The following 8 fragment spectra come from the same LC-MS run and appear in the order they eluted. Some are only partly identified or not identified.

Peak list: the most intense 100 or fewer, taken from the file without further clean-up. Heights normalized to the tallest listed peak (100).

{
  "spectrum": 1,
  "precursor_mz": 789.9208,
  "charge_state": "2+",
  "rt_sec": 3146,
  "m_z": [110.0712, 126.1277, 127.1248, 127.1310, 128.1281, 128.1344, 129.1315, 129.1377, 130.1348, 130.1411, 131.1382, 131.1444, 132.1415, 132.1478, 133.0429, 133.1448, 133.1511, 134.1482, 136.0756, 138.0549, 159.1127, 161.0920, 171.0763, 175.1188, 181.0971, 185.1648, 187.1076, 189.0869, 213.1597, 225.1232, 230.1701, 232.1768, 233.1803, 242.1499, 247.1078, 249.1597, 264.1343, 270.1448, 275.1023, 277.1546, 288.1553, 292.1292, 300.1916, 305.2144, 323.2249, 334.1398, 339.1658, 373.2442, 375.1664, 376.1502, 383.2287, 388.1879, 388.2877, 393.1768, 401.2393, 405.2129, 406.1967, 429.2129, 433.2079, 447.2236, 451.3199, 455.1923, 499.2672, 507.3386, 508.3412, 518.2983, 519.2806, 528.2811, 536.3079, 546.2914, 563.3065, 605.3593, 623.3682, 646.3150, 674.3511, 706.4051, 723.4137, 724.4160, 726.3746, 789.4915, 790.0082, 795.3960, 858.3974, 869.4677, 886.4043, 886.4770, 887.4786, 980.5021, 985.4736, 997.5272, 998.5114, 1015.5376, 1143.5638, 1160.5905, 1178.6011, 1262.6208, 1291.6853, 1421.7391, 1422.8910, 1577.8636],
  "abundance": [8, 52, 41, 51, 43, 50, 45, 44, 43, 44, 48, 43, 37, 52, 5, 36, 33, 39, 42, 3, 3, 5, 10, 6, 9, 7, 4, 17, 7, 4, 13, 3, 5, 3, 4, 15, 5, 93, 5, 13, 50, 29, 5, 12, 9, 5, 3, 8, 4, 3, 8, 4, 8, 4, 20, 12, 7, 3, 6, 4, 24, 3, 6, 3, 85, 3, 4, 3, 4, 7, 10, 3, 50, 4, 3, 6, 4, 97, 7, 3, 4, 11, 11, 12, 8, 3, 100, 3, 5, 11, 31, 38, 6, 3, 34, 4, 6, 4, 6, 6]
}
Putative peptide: TSVLYQYTDGK(tmtpro), 99%
Monoisotopic mass: 1577.8262 Da | Matched intensity: 87% | Protein's organism: Rattus norvegicus | Precursor neutral mass: 1577.827 Da
Fragment ions:
- y5, 887.4786
- y4, 724.4160
- b3-H2O, 270.1448
- y2, 508.3412
- reporter ion, 126.1277
- reporter ion, 132.1478
- reporter ion, 127.1310
- reporter ion, 128.1344
- b3, 288.1553
- y3, 623.3682
- reporter ion, 131.1382
- reporter ion, 129.1315
- reporter ion, 130.1411
- reporter ion, 129.1377
- reporter ion, 130.1348
- reporter ion, 131.1444
- reporter ion, 128.1281
- immonium Y, 136.0756
- reporter ion, 127.1248
- reporter ion, 134.1482
- y6, 1015.5376
- reporter ion, 132.1415
- reporter ion, 133.1448
- y7, 1178.6011
- reporter ion, 133.1511
- y6-NH3, 998.5114
- YQ internal, 292.1292
- y1, 451.3199
- b4, 401.2393
- b2, 189.0869
- LY-CO internal, 249.1597
- LY internal, 277.1546
- intact tag, 305.2144
- LYQ internal, 405.2129
- y5-H2O, 869.4677
- y6-H2O, 997.5272
- b2-H2O, 171.0763
- a4, 373.2442
- b4-H2O, 383.2287
- b5-H2O, 546.2914
- VL internal, 213.1597
- VL-CO internal, 185.1648
- y6-H2O²⁺, 499.2672
- y4-H2O, 706.4051
- y8, 1291.6853
- SVL internal, 300.1916
- YQ-CO internal, 264.1343
- a2, 161.0920
- SV internal, 187.1076
- QYT-H2O internal, 375.1664
- QYT internal, 393.1768
- y7-H2O, 1160.5905
- b6-H2O, 674.3511
- SV-CO internal, 159.1127
- y3-H2O, 605.3593
- YQY internal, 455.1923

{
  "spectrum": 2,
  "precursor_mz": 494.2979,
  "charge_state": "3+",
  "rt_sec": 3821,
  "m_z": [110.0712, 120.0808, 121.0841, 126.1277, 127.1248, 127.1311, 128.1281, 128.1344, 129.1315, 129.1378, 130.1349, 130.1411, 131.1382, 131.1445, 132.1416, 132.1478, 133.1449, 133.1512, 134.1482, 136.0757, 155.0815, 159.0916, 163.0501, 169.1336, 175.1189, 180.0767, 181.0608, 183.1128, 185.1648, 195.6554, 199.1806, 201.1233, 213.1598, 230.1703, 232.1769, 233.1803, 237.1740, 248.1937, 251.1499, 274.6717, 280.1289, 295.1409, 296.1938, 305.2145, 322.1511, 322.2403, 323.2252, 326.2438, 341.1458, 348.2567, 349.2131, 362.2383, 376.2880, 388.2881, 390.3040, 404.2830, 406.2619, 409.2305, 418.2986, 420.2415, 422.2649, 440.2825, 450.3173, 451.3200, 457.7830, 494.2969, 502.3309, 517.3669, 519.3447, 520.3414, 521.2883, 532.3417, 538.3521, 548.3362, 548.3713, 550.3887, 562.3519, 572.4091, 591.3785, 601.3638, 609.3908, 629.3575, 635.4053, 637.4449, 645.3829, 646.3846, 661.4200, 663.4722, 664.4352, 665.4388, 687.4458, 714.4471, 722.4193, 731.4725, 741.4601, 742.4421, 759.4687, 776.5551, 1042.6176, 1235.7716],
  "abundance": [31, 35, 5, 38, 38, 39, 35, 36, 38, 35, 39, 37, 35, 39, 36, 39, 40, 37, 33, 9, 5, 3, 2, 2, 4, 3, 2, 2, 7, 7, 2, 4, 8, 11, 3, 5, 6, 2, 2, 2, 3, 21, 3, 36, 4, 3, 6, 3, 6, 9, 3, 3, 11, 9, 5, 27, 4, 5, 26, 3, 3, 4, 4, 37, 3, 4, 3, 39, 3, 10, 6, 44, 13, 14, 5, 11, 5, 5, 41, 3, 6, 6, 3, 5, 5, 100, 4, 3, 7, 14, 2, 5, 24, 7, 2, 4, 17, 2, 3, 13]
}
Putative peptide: no reliable match
Precursor neutral mass: 1479.872 Da

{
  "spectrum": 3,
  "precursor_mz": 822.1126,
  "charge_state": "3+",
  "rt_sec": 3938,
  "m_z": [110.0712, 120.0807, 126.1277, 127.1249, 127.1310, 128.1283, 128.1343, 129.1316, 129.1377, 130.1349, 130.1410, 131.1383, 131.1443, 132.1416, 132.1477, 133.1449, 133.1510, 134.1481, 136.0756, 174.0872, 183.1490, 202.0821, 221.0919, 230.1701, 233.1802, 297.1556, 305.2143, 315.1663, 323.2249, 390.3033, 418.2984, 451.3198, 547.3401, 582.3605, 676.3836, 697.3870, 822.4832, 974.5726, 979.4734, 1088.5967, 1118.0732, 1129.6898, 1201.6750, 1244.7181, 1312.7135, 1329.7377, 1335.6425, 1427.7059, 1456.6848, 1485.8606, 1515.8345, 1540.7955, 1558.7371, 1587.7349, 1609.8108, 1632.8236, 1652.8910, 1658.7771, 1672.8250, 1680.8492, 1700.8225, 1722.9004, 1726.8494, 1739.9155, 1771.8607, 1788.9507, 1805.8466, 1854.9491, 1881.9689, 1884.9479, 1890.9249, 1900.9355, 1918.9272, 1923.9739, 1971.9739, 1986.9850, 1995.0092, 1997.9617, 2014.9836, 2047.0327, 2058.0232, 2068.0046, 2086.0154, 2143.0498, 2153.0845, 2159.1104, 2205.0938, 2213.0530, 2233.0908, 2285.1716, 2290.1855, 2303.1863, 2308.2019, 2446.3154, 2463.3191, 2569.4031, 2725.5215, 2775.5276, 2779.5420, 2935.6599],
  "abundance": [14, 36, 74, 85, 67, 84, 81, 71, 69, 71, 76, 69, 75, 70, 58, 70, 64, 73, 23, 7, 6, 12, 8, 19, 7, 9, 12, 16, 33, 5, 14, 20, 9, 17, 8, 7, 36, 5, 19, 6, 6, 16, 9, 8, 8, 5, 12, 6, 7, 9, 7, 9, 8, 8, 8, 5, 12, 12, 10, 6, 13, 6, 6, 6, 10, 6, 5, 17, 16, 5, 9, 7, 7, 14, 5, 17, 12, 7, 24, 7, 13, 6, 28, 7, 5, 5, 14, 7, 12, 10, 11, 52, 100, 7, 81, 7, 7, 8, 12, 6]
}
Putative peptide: (tmtpro)-IEEGMDQIN(deam)K(tmtpro)DMK(tmtpro), 99%
Monoisotopic mass: 2463.3171 Da | Matched intensity: 58% | Protein's organism: Rattus norvegicus | Precursor neutral mass: 2463.316 Da
Fragment ions:
- reporter ion, 127.1249
- reporter ion, 128.1283
- reporter ion, 128.1343
- reporter ion, 130.1410
- reporter ion, 131.1443
- reporter ion, 126.1277
- reporter ion, 134.1481
- reporter ion, 130.1349
- reporter ion, 129.1316
- reporter ion, 133.1449
- reporter ion, 132.1416
- reporter ion, 131.1383
- reporter ion, 129.1377
- reporter ion, 127.1310
- reporter ion, 133.1510
- reporter ion, 132.1477
- y1, 451.3198
- b6, 979.4734
- y2, 582.3605
- y4, 1129.6898
- b1, 418.2984
- b9, 1335.6425
- intact tag, 305.2143
- b2, 547.3401
- y7, 1485.8606
- y5, 1244.7181
- b3, 676.3836
- y12, 2047.0327
- y3, 697.3870
- y10, 1788.9507
- a1, 390.3033

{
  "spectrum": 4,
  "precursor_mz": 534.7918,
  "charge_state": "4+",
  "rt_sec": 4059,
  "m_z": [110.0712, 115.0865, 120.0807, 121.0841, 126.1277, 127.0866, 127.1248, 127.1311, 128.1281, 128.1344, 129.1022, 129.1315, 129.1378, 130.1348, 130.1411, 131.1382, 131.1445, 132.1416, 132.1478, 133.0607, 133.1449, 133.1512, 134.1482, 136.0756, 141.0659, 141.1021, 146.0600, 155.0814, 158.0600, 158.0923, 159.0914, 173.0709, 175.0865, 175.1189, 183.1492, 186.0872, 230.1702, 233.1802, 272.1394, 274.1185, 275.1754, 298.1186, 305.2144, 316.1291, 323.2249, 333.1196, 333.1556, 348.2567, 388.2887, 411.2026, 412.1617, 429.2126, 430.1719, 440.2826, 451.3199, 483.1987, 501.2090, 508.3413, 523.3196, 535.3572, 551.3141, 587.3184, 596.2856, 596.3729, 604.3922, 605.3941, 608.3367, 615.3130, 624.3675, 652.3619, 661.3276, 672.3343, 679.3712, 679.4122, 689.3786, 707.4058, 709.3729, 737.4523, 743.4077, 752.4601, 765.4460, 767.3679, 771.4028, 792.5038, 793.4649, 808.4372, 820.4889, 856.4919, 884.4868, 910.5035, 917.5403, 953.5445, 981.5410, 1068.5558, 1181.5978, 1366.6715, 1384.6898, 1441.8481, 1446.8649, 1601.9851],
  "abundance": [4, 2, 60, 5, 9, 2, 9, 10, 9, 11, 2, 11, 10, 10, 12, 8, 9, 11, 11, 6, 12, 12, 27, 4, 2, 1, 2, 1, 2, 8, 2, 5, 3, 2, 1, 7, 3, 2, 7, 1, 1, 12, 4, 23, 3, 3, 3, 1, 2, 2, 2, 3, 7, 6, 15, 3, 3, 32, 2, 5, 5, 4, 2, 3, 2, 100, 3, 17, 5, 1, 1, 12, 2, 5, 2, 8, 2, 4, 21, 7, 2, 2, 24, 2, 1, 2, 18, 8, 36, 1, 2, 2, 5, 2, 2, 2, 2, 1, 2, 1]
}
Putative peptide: (tmtpro)-M(ox)YGVLPW(diox)NAFPGK(tmtpro), 90%
Monoisotopic mass: 2135.1371 Da | Matched intensity: 83% | Precursor neutral mass: 2135.138 Da
Fragment ions:
- y3, 605.3941
- immonium F, 120.0807
- b5, 884.4868
- y2, 508.3413
- reporter ion, 134.1482
- b4, 771.4028
- PW(diox) internal, 316.1291
- a4, 743.4077
- b5-CH4SO, 820.4889
- b2, 615.3130
- y1, 451.3199
- b3, 672.3343
- reporter ion, 130.1411
- reporter ion, 133.1512
- reporter ion, 133.1449
- reporter ion, 132.1478
- reporter ion, 132.1416
- reporter ion, 128.1344
- reporter ion, 129.1315
- reporter ion, 127.1311
- reporter ion, 130.1348
- reporter ion, 129.1378
- reporter ion, 131.1445
- reporter ion, 128.1281
- reporter ion, 126.1277
- reporter ion, 127.1248
- NA-CO internal, 158.0923
- reporter ion, 131.1382
- a5, 856.4919
- b4-CH4SO, 707.4058
- NA internal, 186.0872
- PW(diox)N internal, 430.1719
- y4, 752.4601
- b6, 981.5410
- b2-CH4SO, 551.3141
- immonium F isotope, 121.0841
- a2, 587.3184
- intact tag, 305.2144
- immonium Y, 136.0756
- LPW(diox) internal, 429.2126
- b3-CH4SO, 608.3367
- NAF internal, 333.1556
- PW(diox)NA internal, 501.2090
- W(diox)N internal, 333.1196
- immonium W, 159.0914
- a6, 953.5445
- b7-H2O, 1181.5978
- b9-H2O, 1366.6715
- b9, 1384.6898
- b6-CH4SO, 917.5403
- PG-CO internal, 127.0866
- PG internal, 155.0814

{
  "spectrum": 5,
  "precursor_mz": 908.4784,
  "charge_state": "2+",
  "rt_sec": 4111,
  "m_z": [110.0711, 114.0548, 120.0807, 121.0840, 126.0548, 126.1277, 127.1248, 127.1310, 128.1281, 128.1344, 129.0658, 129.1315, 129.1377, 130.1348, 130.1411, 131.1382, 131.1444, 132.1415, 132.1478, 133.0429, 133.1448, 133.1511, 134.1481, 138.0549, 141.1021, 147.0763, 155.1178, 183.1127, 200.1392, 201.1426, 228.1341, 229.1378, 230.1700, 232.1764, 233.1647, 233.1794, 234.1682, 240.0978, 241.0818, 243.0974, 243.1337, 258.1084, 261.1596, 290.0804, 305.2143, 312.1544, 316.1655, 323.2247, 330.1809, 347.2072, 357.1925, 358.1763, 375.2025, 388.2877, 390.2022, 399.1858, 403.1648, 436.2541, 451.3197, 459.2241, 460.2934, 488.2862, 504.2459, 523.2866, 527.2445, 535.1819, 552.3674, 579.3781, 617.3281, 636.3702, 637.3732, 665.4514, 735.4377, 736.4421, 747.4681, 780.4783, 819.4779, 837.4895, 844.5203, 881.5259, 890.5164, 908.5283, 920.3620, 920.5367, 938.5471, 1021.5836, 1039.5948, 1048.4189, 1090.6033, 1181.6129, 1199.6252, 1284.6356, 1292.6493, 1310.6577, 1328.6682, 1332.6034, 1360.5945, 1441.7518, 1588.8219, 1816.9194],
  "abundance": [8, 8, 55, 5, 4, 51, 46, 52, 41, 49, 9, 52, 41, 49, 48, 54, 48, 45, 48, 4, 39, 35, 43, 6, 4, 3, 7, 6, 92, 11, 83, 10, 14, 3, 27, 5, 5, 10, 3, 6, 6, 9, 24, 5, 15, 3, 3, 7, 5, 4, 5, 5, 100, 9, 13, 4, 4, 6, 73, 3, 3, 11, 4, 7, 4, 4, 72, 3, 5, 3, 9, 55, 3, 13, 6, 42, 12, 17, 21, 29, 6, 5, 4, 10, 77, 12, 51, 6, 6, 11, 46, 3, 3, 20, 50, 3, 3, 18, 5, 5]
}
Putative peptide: NIFIEC(cam)TGTDLTK(tmtpro), 99%
Monoisotopic mass: 1814.9409 Da | Matched intensity: 86% | Precursor neutral mass: 1814.942 Da
Fragment ions:
- b3, 375.2025
- a2, 200.1392
- b2, 228.1341
- y6, 938.5471
- y1, 451.3197
- y2, 552.3674
- y3, 665.4514
- immonium F, 120.0807
- reporter ion, 131.1382
- reporter ion, 127.1310
- reporter ion, 129.1315
- reporter ion, 126.1277
- y7, 1039.5948
- y9, 1328.6682
- reporter ion, 130.1348
- reporter ion, 128.1344
- reporter ion, 130.1411
- reporter ion, 131.1444
- reporter ion, 132.1478
- y8, 1199.6252
- reporter ion, 127.1248
- reporter ion, 132.1415
- reporter ion, 134.1481
- y4, 780.4783
- reporter ion, 128.1281
- reporter ion, 129.1377
- reporter ion, 133.1448
- reporter ion, 133.1511
- y5, 881.5259
- IF-CO internal, 233.1647
- IF internal, 261.1596
- y9-H2O, 1310.6577
- y10, 1441.7518
- intact tag, 305.2143
- FIE internal, 390.2022
- y7-H2O, 1021.5836
- a2 isotope, 201.1426
- b4, 488.2862
- y8-H2O, 1181.6129
- b2 isotope, 229.1378
- y6-H2O, 920.5367
- IE internal, 243.1337
- b3-H2O, 357.1925
- b5, 617.3281
- IF-CO internal isotope, 234.1682
- y11, 1588.8219
- immonium F isotope, 121.0840
- b3-NH3, 358.1763
- EC(cam) internal, 290.0804
- immonium C(cam), 133.0429
- a3, 347.2072
- IEC(cam) internal, 403.1648
- a4, 460.2934

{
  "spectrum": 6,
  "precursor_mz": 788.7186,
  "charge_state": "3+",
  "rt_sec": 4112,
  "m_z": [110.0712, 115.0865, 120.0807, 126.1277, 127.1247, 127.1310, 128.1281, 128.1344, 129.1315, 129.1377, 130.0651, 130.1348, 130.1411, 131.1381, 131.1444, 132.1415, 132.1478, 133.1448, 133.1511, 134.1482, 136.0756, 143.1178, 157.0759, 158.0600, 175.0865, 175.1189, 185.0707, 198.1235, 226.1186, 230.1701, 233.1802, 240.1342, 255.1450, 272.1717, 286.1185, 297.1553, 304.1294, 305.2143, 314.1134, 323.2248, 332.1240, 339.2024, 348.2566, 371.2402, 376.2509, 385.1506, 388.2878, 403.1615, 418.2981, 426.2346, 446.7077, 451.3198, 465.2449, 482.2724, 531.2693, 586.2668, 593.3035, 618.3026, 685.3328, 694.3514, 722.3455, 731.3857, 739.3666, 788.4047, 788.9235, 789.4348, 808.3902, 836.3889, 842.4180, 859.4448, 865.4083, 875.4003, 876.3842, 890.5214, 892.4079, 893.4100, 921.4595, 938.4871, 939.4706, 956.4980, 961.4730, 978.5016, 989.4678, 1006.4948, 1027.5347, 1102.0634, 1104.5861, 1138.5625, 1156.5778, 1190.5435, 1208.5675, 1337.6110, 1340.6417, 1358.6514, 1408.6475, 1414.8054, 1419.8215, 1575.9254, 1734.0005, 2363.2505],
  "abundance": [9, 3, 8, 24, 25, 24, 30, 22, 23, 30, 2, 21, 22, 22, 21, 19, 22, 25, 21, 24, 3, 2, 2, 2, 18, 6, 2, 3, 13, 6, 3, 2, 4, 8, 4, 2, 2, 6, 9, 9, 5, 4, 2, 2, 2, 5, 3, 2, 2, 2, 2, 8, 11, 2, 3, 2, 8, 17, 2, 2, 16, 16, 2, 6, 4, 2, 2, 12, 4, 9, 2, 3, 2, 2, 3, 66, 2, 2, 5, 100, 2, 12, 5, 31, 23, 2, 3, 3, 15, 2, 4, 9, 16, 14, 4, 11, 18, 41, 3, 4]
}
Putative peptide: (tmtpro)-C(cam)QENGLW(ox)EAPQISC(cam)VPR, 90%
Monoisotopic mass: 2363.1323 Da | Matched intensity: 81% | Protein's organism: Rattus norvegicus | Precursor neutral mass: 2363.134 Da
Fragment ions:
- y8, 956.4980
- b5, 893.4100
- b6, 1006.4948
- reporter ion, 129.1377
- reporter ion, 128.1281
- reporter ion, 133.1448
- reporter ion, 127.1247
- reporter ion, 127.1310
- reporter ion, 134.1482
- reporter ion, 126.1277
- y9, 1027.5347
- reporter ion, 129.1315
- reporter ion, 130.1411
- reporter ion, 131.1381
- reporter ion, 132.1478
- reporter ion, 128.1344
- reporter ion, 131.1444
- reporter ion, 130.1348
- reporter ion, 133.1511
- reporter ion, 132.1415
- y5, 618.3026
- y6, 731.3857
- b3, 722.3455
- y11-H2O, 1340.6417
- y10, 1156.5778
- y11, 1358.6514
- PQ internal, 226.1186
- a6, 978.5016
- b4, 836.3889
- b1, 465.2449
- y7, 859.4448
- W(ox)E-H2O internal, 314.1134
- b8, 1337.6110
- y2, 272.1717
- b2, 593.3035
- intact tag, 305.2143
- y1, 175.1189
- W(ox)E internal, 332.1240
- W(ox)EA-H2O internal, 385.1506
- b6-NH3, 989.4678
- y8-NH3, 939.4706
- y2-NH3, 255.1450
- b7, 1208.5675
- b9, 1408.6475
- y7-NH3, 842.4180
- PQI internal, 339.2024
- b5-H2O, 875.4003
- y4, 531.2693
- PQ-CO internal, 198.1235
- y10-H2O, 1138.5625
- PQISC(cam) internal, 586.2668
- a3, 694.3514
- a4, 808.3902
- APQ internal, 297.1553
- W(ox)E-CO internal, 304.1294
- y3, 371.2402
- PQISC(cam)V internal, 685.3328
- W(ox)EA internal, 403.1615
- b5-NH3, 876.3842
- PQIS internal, 426.2346
- y8-H2O, 938.4871

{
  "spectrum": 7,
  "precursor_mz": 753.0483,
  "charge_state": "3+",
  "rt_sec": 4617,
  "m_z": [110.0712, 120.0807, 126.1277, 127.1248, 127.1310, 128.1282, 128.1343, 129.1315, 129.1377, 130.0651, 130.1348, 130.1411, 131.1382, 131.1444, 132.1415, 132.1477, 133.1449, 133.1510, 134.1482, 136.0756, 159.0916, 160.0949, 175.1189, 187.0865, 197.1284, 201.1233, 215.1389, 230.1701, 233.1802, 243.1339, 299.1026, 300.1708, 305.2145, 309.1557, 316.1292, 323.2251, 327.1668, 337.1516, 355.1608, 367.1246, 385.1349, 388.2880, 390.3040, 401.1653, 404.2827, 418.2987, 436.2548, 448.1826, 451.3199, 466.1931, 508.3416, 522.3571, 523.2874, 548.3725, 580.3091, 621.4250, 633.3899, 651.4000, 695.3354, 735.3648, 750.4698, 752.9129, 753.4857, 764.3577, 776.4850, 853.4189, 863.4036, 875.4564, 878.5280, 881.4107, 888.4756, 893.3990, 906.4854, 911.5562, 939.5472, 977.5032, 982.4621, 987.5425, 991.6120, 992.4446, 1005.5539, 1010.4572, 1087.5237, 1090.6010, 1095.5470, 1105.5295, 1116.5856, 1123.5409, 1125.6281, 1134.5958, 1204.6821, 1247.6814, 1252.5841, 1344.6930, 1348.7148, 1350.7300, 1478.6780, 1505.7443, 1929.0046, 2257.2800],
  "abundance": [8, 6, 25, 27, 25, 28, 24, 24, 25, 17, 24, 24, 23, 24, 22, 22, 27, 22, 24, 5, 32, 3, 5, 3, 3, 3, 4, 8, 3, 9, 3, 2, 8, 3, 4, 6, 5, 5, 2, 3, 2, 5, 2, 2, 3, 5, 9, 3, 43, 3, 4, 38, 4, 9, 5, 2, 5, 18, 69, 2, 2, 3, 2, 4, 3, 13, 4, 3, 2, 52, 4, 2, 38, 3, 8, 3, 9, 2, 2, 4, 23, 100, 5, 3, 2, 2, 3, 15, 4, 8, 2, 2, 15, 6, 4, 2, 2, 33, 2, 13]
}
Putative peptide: (tmtpro)-MSGDWELEVN(-nh3)GTEAK(tmtpro), 70%
Precursor neutral mass: 2256.123 Da
Fragment ions:
- b6, 1010.4572
- b4, 695.3354
- b5, 881.4107
- y1, 451.3199
- y2, 522.3571
- y6, 906.4854
- immonium W, 159.0916
- reporter ion, 128.1282
- reporter ion, 133.1449
- reporter ion, 127.1248
- reporter ion, 127.1310
- reporter ion, 129.1377
- reporter ion, 126.1277
- reporter ion, 131.1444
- reporter ion, 130.1411
- reporter ion, 134.1482
- reporter ion, 128.1343
- reporter ion, 129.1315
- reporter ion, 130.1348
- y7, 1005.5539
- reporter ion, 131.1382
- reporter ion, 133.1510
- reporter ion, 132.1477
- reporter ion, 132.1415
- y3, 651.4000
- b7, 1123.5409
- b8, 1252.5841
- a5, 853.4189
- EL internal, 243.1339
- b1, 436.2548
- a6, 982.4621
- intact tag, 305.2145
- y8, 1134.5958
- y3-H2O, 633.3899
- b3, 580.3091
- y6-H2O, 888.4756
- b2, 523.2874
- EL-CO internal, 215.1389
- b5-H2O, 863.4036
- WE internal, 316.1292
- b6-H2O, 992.4446
- y8-H2O, 1116.5856
- immonium W isotope, 160.0949
- y7-H2O, 987.5425
- y9, 1247.6814
- VN(-nh3)GT internal, 355.1608
- N(-nh3)GTE internal, 385.1349
- b7-H2O, 1105.5295
- a7, 1095.5470

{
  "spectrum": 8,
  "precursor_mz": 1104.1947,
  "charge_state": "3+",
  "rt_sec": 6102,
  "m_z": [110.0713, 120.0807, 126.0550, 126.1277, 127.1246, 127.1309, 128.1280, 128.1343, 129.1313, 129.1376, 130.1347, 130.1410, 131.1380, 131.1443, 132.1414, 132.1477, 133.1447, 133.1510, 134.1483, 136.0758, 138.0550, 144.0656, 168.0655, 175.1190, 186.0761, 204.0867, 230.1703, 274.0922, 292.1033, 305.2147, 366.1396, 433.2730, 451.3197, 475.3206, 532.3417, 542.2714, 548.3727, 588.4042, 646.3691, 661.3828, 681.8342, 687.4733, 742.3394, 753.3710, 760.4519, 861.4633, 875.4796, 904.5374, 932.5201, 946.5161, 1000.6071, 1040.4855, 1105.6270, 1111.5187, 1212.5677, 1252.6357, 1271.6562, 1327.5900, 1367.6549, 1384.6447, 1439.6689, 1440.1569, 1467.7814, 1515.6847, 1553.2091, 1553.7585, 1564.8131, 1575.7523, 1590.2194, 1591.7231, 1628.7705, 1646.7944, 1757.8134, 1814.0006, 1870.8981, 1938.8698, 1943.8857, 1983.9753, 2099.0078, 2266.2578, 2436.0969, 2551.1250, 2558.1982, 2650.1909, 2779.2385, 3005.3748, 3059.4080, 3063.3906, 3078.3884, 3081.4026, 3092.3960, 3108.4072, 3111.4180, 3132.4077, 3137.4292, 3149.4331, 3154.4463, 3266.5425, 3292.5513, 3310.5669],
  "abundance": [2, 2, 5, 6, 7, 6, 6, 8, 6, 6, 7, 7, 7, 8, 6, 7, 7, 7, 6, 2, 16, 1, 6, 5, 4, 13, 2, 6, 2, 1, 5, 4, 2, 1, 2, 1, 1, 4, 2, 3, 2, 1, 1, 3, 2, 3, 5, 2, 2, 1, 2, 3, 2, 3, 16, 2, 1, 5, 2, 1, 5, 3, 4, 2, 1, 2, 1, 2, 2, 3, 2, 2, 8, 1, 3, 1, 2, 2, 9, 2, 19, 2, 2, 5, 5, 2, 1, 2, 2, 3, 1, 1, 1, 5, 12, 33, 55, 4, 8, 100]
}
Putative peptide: no reliable match
Precursor neutral mass: 3309.562 Da

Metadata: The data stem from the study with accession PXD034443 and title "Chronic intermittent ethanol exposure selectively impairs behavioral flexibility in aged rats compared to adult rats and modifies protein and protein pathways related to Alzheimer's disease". The sample comes from Rattus norvegicus. Sample conditions: material: hippocampus; time: young adult (8 weeks old at start); tmt mix: ethanol gavage and water gavage rats; fraction: 19. Digestion protease: trypsin. Data were collected on Q Exactive HF.